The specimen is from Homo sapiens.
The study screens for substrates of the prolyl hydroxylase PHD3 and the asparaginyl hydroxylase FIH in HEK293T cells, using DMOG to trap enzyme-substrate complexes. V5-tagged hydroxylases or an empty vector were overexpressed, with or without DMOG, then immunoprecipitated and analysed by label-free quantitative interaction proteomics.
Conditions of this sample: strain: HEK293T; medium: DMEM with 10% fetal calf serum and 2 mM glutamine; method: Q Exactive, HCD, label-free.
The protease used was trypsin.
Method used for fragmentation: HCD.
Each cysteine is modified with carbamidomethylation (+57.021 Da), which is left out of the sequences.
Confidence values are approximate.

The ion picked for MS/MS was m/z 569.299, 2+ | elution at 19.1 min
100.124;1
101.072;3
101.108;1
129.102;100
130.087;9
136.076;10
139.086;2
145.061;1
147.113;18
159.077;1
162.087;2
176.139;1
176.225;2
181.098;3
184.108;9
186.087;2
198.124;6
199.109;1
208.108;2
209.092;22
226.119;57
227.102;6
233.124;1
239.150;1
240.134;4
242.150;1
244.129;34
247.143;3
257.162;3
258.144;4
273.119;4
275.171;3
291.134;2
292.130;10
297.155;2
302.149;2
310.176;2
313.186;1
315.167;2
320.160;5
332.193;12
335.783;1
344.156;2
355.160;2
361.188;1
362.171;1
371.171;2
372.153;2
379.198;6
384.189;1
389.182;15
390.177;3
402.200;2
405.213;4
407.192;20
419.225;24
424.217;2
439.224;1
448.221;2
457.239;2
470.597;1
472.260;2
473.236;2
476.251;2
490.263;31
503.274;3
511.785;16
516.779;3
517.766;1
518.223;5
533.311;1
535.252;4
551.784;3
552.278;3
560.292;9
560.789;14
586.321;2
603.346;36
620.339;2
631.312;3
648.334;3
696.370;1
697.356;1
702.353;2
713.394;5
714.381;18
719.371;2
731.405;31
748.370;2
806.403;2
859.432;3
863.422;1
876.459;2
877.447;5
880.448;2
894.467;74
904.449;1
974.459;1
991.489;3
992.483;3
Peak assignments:
imm(Q)	101.072
imm(K)	101.108
y1-H2O	129.102
y1-NH3	130.087
imm(Y)	136.076
internal SG	145.061
y1	147.113
internal AS	159.077
internal GQ	186.087
b2-H2O	226.119
b2-NH3	227.102
internal QL	242.150
b2	244.129
y2-H2O	257.162
y2-NH3	258.144
internal SGQ	273.119
y2	275.171
internal YQ	292.130
internal QLA	313.186
y3-NH3	315.167
y3	332.193
internal ASGQ	344.156
a3	379.198
b3-H2O	389.182
y4-NH3	402.200
internal YQL	405.213
b3	407.192
y4	419.225
y8-NH3^2	439.224
y5-NH3	473.236
internal YQLA	476.251
y5	490.263
y9-NH3^2	503.274
y9^2	511.785
b4-NH3	518.223
internal KYQL	533.311
b4	535.252
prec-H2O^2	560.292
prec-NH3^2	560.789
y6-NH3	586.321
y6	603.346
a5	620.339
b5-NH3	631.312
b5	648.334
y7-H2O	713.394
y7-NH3	714.381
b6	719.371
y7	731.405
b7	806.403
b8	863.422
y8-H2O	876.459
y8-NH3	877.447
y8	894.467
b9-NH3	974.459
b9	991.489
Match: DKYQLASGQK
Estimated probability: 99%
Alternative assignments: nothing close
PTMs: none
Share of listed intensity explained: 84%
Protein match: Prolyl hydroxylase EGLN2 (EGLN2, Q96KS0)
Protein's organism: Homo sapiens
Order not shown by the fragments: none